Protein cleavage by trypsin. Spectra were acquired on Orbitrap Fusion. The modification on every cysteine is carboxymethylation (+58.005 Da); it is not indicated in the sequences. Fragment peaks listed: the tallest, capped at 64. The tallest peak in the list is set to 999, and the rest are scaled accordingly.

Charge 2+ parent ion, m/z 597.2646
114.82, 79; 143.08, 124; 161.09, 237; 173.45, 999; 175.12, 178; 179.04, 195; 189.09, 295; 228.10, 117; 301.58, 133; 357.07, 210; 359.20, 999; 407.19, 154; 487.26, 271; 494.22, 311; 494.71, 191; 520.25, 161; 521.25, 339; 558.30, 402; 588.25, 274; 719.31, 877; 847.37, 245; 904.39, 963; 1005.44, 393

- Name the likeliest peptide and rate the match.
  TSTGQCAQPSR [confident]

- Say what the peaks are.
  161.09 a2
175.12 y1
189.09 b2
359.20 y3
487.26 y4
494.22 y9-H2O^2
494.71 y9-NH3^2
558.30 y5
719.31 y6
847.37 y7
904.39 y8
1005.44 y9